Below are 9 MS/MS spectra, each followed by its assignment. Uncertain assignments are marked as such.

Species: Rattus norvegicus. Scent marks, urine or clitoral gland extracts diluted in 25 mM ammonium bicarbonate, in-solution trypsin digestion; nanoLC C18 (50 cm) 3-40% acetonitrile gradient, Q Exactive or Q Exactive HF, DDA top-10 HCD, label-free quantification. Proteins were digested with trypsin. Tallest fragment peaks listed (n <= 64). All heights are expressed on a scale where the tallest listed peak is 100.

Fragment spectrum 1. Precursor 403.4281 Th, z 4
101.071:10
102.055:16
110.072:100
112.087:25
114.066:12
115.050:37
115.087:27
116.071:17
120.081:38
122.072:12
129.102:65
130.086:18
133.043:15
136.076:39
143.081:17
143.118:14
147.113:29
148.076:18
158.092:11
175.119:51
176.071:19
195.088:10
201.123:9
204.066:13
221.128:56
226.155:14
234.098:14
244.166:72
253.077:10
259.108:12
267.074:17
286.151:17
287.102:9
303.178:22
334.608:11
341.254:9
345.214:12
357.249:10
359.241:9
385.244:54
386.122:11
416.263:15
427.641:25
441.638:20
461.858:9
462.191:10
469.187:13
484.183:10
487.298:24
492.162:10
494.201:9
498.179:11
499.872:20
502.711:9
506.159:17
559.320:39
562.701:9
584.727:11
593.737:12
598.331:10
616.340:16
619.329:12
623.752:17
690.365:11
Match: IGGHGGEYGEEALQR, carrying a calcium ion in place of two protons (+37.947 Da) at an undetermined site
Estimated probability: 90%
Also possible: none in contention
Neutral mass: 1609.683 Da
Peak identities:
101.071:10 (Q immonium)
102.055:16 (E immonium)
110.072:100 (H immonium)
112.087:25 (R-17 immonium)
114.066:12 (n/a)
115.050:37 (n/a)
115.087:27 (n/a)
116.071:17 (n/a)
120.081:38 (n/a)
122.072:12 (n/a)
129.102:65 (n/a)
130.086:18 (n/a)
133.043:15 (n/a)
136.076:39 (Y immonium)
143.081:17 (n/a)
143.118:14 (a2)
147.113:29 (n/a)
148.076:18 (n/a)
158.092:11 (y1-17)
175.119:51 (y1)
176.071:19 (n/a)
195.088:10 (n/a)
201.123:9 (n/a)
204.066:13 (n/a)
221.128:56 (n/a)
226.155:14 (n/a)
234.098:14 (n/a)
244.166:72 (n/a)
253.077:10 (n/a)
259.108:12 (n/a)
267.074:17 (n/a)
286.151:17 (y2-17)
287.102:9 (n/a)
303.178:22 (y2)
334.608:11 (n/a)
341.254:9 (n/a)
345.214:12 (n/a)
357.249:10 (n/a)
359.241:9 (n/a)
385.244:54 (n/a)
386.122:11 (n/a)
416.263:15 (y3)
427.641:25 (n/a)
441.638:20 (n/a)
461.858:9 (y12^3)
462.191:10 (y12^3 iso1)
469.187:13 (n/a)
484.183:10 (n/a)
487.298:24 (y4)
492.162:10 (n/a)
494.201:9 (n/a)
498.179:11 (b10^2)
499.872:20 (y14^3)
502.711:9 (n/a)
506.159:17 (n/a)
559.320:39 (n/a)
562.701:9 (b11^2)
584.727:11 (n/a)
593.737:12 (n/a)
598.331:10 (y5-18)
616.340:16 (y5)
619.329:12 (n/a)
623.752:17 (y11^2)
690.365:11 (n/a)

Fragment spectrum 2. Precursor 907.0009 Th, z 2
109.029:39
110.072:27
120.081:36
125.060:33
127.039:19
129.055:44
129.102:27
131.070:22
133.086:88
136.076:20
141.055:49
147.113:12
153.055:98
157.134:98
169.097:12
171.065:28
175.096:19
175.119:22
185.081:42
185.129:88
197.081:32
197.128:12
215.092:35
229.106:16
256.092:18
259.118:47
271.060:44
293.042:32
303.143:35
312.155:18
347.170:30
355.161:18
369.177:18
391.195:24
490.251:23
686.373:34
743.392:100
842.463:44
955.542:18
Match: AIVDTGTSLLVGPVDEVK
Estimated probability: 90%
Also possible: none in contention
Chemical formula: C80H137N19O28
Protein's organism: Rattus norvegicus
Neutral mass: 1811.987 Da
Peak identities:
109.029:39 (n/a)
110.072:27 (n/a)
120.081:36 (n/a)
125.060:33 (n/a)
127.039:19 (n/a)
129.055:44 (n/a)
129.102:27 (y1-18)
131.070:22 (n/a)
133.086:88 (n/a)
136.076:20 (n/a)
141.055:49 (n/a)
147.113:12 (y1)
153.055:98 (n/a)
157.134:98 (a2)
169.097:12 (n/a)
171.065:28 (n/a)
175.096:19 (n/a)
175.119:22 (n/a)
185.081:42 (n/a)
185.129:88 (b2)
197.081:32 (n/a)
197.128:12 (n/a)
215.092:35 (n/a)
229.106:16 (n/a)
256.092:18 (n/a)
259.118:47 (n/a)
271.060:44 (n/a)
293.042:32 (n/a)
303.143:35 (n/a)
312.155:18 (internal PVD)
347.170:30 (n/a)
355.161:18 (n/a)
369.177:18 (internal GPVD)
391.195:24 (n/a)
490.251:23 (y4)
686.373:34 (y6)
743.392:100 (y7)
842.463:44 (y8)
955.542:18 (y9)

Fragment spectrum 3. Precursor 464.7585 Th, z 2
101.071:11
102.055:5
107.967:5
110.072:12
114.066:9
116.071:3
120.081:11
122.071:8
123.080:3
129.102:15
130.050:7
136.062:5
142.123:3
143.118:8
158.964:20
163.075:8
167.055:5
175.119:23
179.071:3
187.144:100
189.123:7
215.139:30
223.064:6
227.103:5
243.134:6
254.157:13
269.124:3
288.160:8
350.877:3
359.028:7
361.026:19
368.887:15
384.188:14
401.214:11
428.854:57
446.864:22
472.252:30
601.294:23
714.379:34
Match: TLLEAPER
Estimated probability: 99%
Also possible: none in contention
Chemical formula: C40H69N11O14
Protein's organism: Rattus norvegicus
Neutral mass: 927.502 Da
Peak identities:
101.071:11 (n/a)
102.055:5 (E immonium)
107.967:5 (n/a)
110.072:12 (n/a)
114.066:9 (n/a)
116.071:3 (n/a)
120.081:11 (n/a)
122.071:8 (n/a)
123.080:3 (n/a)
129.102:15 (n/a)
130.050:7 (n/a)
136.062:5 (n/a)
142.123:3 (n/a)
143.118:8 (n/a)
158.964:20 (n/a)
163.075:8 (n/a)
167.055:5 (n/a)
175.119:23 (y1)
179.071:3 (n/a)
187.144:100 (a2)
189.123:7 (n/a)
215.139:30 (b2)
223.064:6 (n/a)
227.103:5 (internal PE)
243.134:6 (internal LE)
254.157:13 (n/a)
269.124:3 (n/a)
288.160:8 (n/a)
350.877:3 (n/a)
359.028:7 (n/a)
361.026:19 (n/a)
368.887:15 (n/a)
384.188:14 (y3-17)
401.214:11 (y3)
428.854:57 (n/a)
446.864:22 (n/a)
472.252:30 (y4)
601.294:23 (y5)
714.379:34 (y6)

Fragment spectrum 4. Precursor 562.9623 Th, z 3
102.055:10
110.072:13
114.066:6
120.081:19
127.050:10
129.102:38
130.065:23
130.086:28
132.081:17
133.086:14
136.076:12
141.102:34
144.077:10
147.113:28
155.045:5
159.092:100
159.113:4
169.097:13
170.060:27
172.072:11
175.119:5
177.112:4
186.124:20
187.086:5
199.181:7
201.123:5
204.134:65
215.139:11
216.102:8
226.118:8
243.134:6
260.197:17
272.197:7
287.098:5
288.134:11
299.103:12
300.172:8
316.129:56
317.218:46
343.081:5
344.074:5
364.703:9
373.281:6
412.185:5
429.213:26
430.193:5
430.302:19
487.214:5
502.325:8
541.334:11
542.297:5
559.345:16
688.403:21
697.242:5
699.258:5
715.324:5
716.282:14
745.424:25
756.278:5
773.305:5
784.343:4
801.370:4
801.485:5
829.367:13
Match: NGDGKEDLIWE[Carbamidomethyl]ILK
Estimated probability: 65%
Also possible: none in contention
Neutral mass: 1685.865 Da
Peak identities:
102.055:10 (E immonium)
110.072:13 (n/a)
114.066:6 (n/a)
120.081:19 (n/a)
127.050:10 (n/a)
129.102:38 (y1-18)
130.065:23 (n/a)
130.086:28 (y1-17)
132.081:17 (n/a)
133.086:14 (n/a)
136.076:12 (n/a)
141.102:34 (n/a)
144.077:10 (a2)
147.113:28 (y1)
155.045:5 (b2-17)
159.092:100 (W immonium)
159.113:4 (n/a)
169.097:13 (n/a)
170.060:27 (n/a)
172.072:11 (b2)
175.119:5 (n/a)
177.112:4 (n/a)
186.124:20 (n/a)
187.086:5 (n/a)
199.181:7 (n/a)
201.123:5 (n/a)
204.134:65 (n/a)
215.139:11 (n/a)
216.102:8 (n/a)
226.118:8 (n/a)
243.134:6 (n/a)
260.197:17 (y2)
272.197:7 (n/a)
287.098:5 (b3)
288.134:11 (n/a)
299.103:12 (n/a)
300.172:8 (n/a)
316.129:56 (n/a)
317.218:46 (n/a)
343.081:5 (n/a)
344.074:5 (n/a)
364.703:9 (y5-17^2)
373.281:6 (y3)
412.185:5 (n/a)
429.213:26 (n/a)
430.193:5 (internal DGKE)
430.302:19 (n/a)
487.214:5 (n/a)
502.325:8 (n/a)
541.334:11 (y4-18)
542.297:5 (n/a)
559.345:16 (y4)
688.403:21 (n/a)
697.242:5 (n/a)
699.258:5 (b7-17)
715.324:5 (n/a)
716.282:14 (b7)
745.424:25 (y5)
756.278:5 (n/a)
773.305:5 (n/a)
784.343:4 (n/a)
801.370:4 (a8)
801.485:5 (n/a)
829.367:13 (b8)

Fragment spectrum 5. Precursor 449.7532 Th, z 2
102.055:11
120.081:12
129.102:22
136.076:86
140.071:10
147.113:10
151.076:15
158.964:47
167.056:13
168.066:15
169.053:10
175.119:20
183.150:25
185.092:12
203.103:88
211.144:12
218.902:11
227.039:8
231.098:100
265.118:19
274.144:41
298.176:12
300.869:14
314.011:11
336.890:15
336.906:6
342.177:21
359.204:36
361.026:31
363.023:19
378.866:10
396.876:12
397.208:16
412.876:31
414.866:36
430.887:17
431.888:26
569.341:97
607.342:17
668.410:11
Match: TEVPIPSR
Estimated probability: 95%
Also possible: none in contention
Chemical formula: C39H67N11O13
Protein's organism: Rattus norvegicus
Neutral mass: 897.492 Da
Peak identities:
102.055:11 (E immonium)
120.081:12 (n/a)
129.102:22 (n/a)
136.076:86 (n/a)
140.071:10 (n/a)
147.113:10 (n/a)
151.076:15 (n/a)
158.964:47 (n/a)
167.056:13 (n/a)
168.066:15 (n/a)
169.053:10 (n/a)
175.119:20 (y1)
183.150:25 (n/a)
185.092:12 (n/a)
203.103:88 (a2)
211.144:12 (n/a)
218.902:11 (n/a)
227.039:8 (n/a)
231.098:100 (b2)
265.118:19 (n/a)
274.144:41 (n/a)
298.176:12 (internal IPS)
300.869:14 (n/a)
314.011:11 (n/a)
336.890:15 (n/a)
336.906:6 (n/a)
342.177:21 (y3-17)
359.204:36 (y3)
361.026:31 (n/a)
363.023:19 (n/a)
378.866:10 (n/a)
396.876:12 (n/a)
397.208:16 (n/a)
412.876:31 (n/a)
414.866:36 (n/a)
430.887:17 (n/a)
431.888:26 (n/a)
569.341:97 (y5)
607.342:17 (n/a)
668.410:11 (y6)

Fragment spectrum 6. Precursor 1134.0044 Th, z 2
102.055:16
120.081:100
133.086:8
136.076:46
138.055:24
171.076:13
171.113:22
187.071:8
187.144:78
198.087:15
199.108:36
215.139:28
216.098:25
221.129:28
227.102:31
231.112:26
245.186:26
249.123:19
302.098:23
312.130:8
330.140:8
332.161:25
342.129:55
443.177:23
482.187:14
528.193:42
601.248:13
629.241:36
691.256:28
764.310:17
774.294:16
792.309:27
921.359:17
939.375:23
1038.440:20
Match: TPEDGEYFVEYDGGNTFTIL
Estimated probability: 90%
Also possible: none in contention
Chemical formula: C103H143N21O37
Neutral mass: 2265.994 Da
Peak identities:
102.055:16 (E immonium)
120.081:100 (F immonium)
133.086:8 (n/a)
136.076:46 (Y immonium)
138.055:24 (n/a)
171.076:13 (n/a)
171.113:22 (a2)
187.071:8 (internal GE)
187.144:78 (internal TI-28)
198.087:15 (internal NT-18)
199.108:36 (b2)
215.139:28 (internal TI)
216.098:25 (internal NT)
221.129:28 (internal TF-28)
227.102:31 (internal PE)
231.112:26 (internal TF-18)
245.186:26 (y2)
249.123:19 (internal TF)
302.098:23 (internal EDG)
312.130:8 (n/a)
330.140:8 (internal GGNT)
332.161:25 (n/a)
342.129:55 (internal PED)
443.177:23 (b4)
482.187:14 (b5-18)
528.193:42 (internal PEDGE)
601.248:13 (a6)
629.241:36 (b6)
691.256:28 (internal PEDGEY)
764.310:17 (a7)
774.294:16 (b7-18)
792.309:27 (b7)
921.359:17 (b8-18)
939.375:23 (b8)
1038.440:20 (b9)

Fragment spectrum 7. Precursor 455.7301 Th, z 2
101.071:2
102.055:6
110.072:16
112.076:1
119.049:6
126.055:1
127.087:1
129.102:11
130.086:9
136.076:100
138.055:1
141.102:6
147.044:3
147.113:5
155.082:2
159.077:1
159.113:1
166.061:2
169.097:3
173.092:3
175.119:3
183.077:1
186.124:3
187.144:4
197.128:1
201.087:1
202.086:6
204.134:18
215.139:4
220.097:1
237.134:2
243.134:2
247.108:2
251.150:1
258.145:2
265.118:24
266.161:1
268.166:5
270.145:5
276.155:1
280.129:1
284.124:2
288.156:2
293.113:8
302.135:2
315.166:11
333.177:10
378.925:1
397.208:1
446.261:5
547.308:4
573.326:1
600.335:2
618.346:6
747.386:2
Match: YEATLE[Carbamidomethyl]K
Estimated probability: 75%
Also possible: none in contention
Neutral mass: 909.446 Da
Peak identities:
101.071:2 (n/a)
102.055:6 (E immonium)
110.072:16 (n/a)
112.076:1 (n/a)
119.049:6 (n/a)
126.055:1 (n/a)
127.087:1 (n/a)
129.102:11 (y1-18)
130.086:9 (y1-17)
136.076:100 (Y immonium)
138.055:1 (n/a)
141.102:6 (n/a)
147.044:3 (n/a)
147.113:5 (y1)
155.082:2 (internal AT-18)
159.077:1 (n/a)
159.113:1 (n/a)
166.061:2 (n/a)
169.097:3 (n/a)
173.092:3 (internal AT)
175.119:3 (n/a)
183.077:1 (internal EA-18)
186.124:3 (n/a)
187.144:4 (internal TL-28)
197.128:1 (internal TL-18)
201.087:1 (internal EA)
202.086:6 (n/a)
204.134:18 (n/a)
215.139:4 (internal TL)
220.097:1 (n/a)
237.134:2 (n/a)
243.134:2 (n/a)
247.108:2 (n/a)
251.150:1 (n/a)
258.145:2 (n/a)
265.118:24 (a2)
266.161:1 (n/a)
268.166:5 (n/a)
270.145:5 (n/a)
276.155:1 (n/a)
280.129:1 (n/a)
284.124:2 (internal EAT-18)
288.156:2 (n/a)
293.113:8 (b2)
302.135:2 (internal EAT)
315.166:11 (y2-18)
333.177:10 (y2)
378.925:1 (n/a)
397.208:1 (n/a)
446.261:5 (y3)
547.308:4 (y4)
573.326:1 (n/a)
600.335:2 (y5-18)
618.346:6 (y5)
747.386:2 (y6)

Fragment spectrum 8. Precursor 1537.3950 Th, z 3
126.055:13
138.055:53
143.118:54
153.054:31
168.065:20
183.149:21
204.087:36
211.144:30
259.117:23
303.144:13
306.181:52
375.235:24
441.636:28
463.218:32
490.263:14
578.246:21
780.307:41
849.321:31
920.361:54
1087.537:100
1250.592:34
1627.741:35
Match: [Carbamidomethyl]-IYEDSDSALQLQDFYQEVANPLLSSVTFEYPSNAVEDVTR
Estimated probability: 40%
Also possible: none in contention
Neutral mass: 4609.163 Da
Peak identities:
126.055:13 (n/a)
138.055:53 (n/a)
143.118:54 (a1)
153.054:31 (n/a)
168.065:20 (n/a)
183.149:21 (internal PL-28)
204.087:36 (n/a)
211.144:30 (internal PL)
259.117:23 (n/a)
303.144:13 (n/a)
306.181:52 (a2)
375.235:24 (y3)
441.636:28 (n/a)
463.218:32 (b3)
490.263:14 (y4)
578.246:21 (b4)
780.307:41 (b6)
849.321:31 (b7-18)
920.361:54 (b8-18)
1087.537:100 (y10)
1250.592:34 (y11)
1627.741:35 (n/a)

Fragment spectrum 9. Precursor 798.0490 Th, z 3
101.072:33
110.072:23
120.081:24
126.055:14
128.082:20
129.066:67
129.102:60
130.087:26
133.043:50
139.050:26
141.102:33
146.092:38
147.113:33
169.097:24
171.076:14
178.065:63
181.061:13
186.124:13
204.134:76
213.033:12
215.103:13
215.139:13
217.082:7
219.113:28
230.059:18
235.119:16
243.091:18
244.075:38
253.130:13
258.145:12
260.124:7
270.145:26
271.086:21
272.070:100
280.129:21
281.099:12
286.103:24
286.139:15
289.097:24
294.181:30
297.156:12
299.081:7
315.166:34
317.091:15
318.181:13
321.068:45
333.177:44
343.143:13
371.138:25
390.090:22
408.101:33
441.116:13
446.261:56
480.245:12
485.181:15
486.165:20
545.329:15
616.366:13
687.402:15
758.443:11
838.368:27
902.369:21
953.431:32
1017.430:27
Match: QC[Carbamidomethyl]VDSTLTDEDKQNAAAVIE[Carbamidomethyl]K
Estimated probability: 40%
Also possible: none in contention
Neutral mass: 2391.125 Da
Peak identities:
101.072:33 (a1)
110.072:23 (n/a)
120.081:24 (n/a)
126.055:14 (n/a)
128.082:20 (n/a)
129.066:67 (n/a)
129.102:60 (y1-18)
130.087:26 (y1-17)
133.043:50 (C(cam) immonium)
139.050:26 (n/a)
141.102:33 (n/a)
146.092:38 (n/a)
147.113:33 (y1)
169.097:24 (n/a)
171.076:14 (n/a)
178.065:63 (n/a)
181.061:13 (n/a)
186.124:13 (n/a)
204.134:76 (n/a)
213.033:12 (n/a)
215.103:13 (n/a)
215.139:13 (n/a)
217.082:7 (n/a)
219.113:28 (n/a)
230.059:18 (n/a)
235.119:16 (n/a)
243.091:18 (n/a)
244.075:38 (n/a)
253.130:13 (n/a)
258.145:12 (n/a)
260.124:7 (n/a)
270.145:26 (n/a)
271.086:21 (b2-18)
272.070:100 (b2-17)
280.129:21 (n/a)
281.099:12 (n/a)
286.103:24 (n/a)
286.139:15 (n/a)
289.097:24 (b2)
294.181:30 (n/a)
297.156:12 (n/a)
299.081:7 (n/a)
315.166:34 (y2-18)
317.091:15 (n/a)
318.181:13 (n/a)
321.068:45 (n/a)
333.177:44 (y2)
343.143:13 (n/a)
371.138:25 (b3-17)
390.090:22 (n/a)
408.101:33 (n/a)
441.116:13 (n/a)
446.261:56 (y3)
480.245:12 (n/a)
485.181:15 (b4-18)
486.165:20 (b4-17)
545.329:15 (y4)
616.366:13 (y5)
687.402:15 (y6)
758.443:11 (y7)
838.368:27 (n/a)
902.369:21 (n/a)
953.431:32 (n/a)
1017.430:27 (n/a)